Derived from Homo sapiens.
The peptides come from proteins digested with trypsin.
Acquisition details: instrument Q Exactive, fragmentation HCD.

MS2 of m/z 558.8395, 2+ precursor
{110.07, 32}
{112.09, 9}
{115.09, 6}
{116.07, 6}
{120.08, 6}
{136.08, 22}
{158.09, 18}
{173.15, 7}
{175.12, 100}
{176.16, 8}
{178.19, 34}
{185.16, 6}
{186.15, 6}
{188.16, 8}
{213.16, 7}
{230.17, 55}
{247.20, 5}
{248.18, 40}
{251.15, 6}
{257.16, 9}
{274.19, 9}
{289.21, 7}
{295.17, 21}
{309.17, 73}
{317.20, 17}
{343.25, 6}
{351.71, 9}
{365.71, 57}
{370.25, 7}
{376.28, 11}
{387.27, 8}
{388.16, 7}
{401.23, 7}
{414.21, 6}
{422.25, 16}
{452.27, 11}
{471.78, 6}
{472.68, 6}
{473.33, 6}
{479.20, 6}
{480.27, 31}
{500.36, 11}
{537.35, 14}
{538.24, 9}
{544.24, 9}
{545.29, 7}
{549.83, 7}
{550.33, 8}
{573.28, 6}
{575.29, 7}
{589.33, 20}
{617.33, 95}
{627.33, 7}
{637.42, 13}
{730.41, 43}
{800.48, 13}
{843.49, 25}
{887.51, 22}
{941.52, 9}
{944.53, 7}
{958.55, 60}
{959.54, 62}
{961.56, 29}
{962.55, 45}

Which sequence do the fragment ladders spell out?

Precursor m/z 558.8395 at 2+ works out to 1115.664 Da neutral mass.

y ions in order from the C-terminus, measured from water plus a proton (19.018):
y1 175.12: +156.10 = R
y2 274.19: +99.07 = V
y3 387.27: +113.08 = L/I
y4 500.36: +113.09 = L/I
y5 637.42: +137.06 = H
y6 800.48: +163.06 = Y
Last y ion to MH+: 316.19 = S with the terminal +229.16

b ladder from the N-terminus, baseline proton = 1.007:
b1 317.20: +316.19 = S with the terminal +229.16
b2 480.27: +163.07 = Y
b3 617.33: +137.06 = H
b4 730.41: +113.08 = L/I
b5 843.49: +113.08 = L/I
Subtracting water and the last b ion from MH+: 255.17 = tentatively R + V, order unknown

matched_peptide = (tmt)-SYHLLVR; calculated_mass = 1115.665 Da. Telling L from I takes more than these masses.

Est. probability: 0.99
Annotated peaks: 175.12 y1 | 274.19 y2 | 387.27 y3 | 500.36 y4 | 637.42 y5 | 800.48 y6 | 317.20 b1 | 480.27 b2 | 617.33 b3 | 730.41 b4 | 365.71 b4(2+) | 843.49 b5 | 422.25 b5(2+) | 471.78 b6(2+) | 158.09 y1-17 | 257.16 y2-17 | 370.25 y3-17 | 289.21 a1 | 452.27 a2 | 589.33 a3 | 549.83 prec-18(2+) | 550.33 prec-17(2+) | 185.16 internal LV-28 | 213.16 internal LV | 251.15 internal HL | 414.21 internal YHL | 110.07 imm. H | 112.09 imm. R-17 | 136.08 imm. Y | 230.17 intact tag